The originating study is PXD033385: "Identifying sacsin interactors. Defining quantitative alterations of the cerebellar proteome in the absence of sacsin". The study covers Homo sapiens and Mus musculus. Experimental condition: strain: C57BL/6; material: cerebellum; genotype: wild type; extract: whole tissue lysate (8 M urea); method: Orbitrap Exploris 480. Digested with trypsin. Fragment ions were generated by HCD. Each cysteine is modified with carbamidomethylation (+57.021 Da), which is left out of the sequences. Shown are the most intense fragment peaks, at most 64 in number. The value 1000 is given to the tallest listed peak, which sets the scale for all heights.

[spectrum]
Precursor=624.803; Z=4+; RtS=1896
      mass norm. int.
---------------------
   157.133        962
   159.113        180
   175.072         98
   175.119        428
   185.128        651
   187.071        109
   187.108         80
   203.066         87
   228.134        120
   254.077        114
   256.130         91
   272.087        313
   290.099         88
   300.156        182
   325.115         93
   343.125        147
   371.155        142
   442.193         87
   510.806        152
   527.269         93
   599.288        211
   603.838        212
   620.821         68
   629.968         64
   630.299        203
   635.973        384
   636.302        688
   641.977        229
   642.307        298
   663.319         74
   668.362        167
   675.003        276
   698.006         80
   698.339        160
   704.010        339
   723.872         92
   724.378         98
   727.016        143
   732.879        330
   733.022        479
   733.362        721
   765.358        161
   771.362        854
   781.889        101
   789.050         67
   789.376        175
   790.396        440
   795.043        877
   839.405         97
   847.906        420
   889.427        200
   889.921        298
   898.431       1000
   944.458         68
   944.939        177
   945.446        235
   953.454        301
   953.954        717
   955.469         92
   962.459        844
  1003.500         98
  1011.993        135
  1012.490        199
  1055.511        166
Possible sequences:
* IADSSVQTDDEEGEGRYLVTRR - 0.99
Modifications: none
Molecular formula: C102H166N32O41
Explained intensity: 79%
Backbone bonds with an ion: 14 of 21
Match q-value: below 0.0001
Precursor neutral mass: 2495.183 Da
Order not shown by the fragments: G13-E14, G15-R21
Peak identities: 175.119 = y1 | 510.806 = y8++ | 603.838 = y10++ | 668.362 = y11++ | 732.879 = y12++ | 790.396 = y13++ | 527.269 = y13+++ | 847.906 = y14++ | 898.431 = y15++ | 599.288 = y15+++ | 962.459 = y16++ | 641.977 = y16+++ | 1011.993 = y17++ | 675.003 = y17+++ | 1055.511 = y18++ | 704.010 = y18+++ | 733.022 = y19+++ | 771.362 = y20+++ | 795.043 = y21+++ | 185.128 = b2 | 300.156 = b3 | 723.872 = y12-H2O++ | 781.889 = y13-NH3++ | 839.405 = y14-NH3++ | 889.427 = y15-H2O++ | 889.921 = y15-NH3++ | 953.454 = y16-H2O++ | 953.954 = y16-NH3++ | 157.133 = a2 | 159.113 = int(SV-CO) | 175.072 = int(SS) | 187.071 = int(AD) | 187.108 = int(SV) | 203.066 = int(DS) | 228.134 = int(VQ) | 272.087 = int(DSS-H2O) | 290.099 = int(DSS) | 642.307 = y16+++ iso1 | 724.378 = y12-H2O++ iso1 | 733.362 = y19+++ iso1 | 1012.490 = y17++ iso1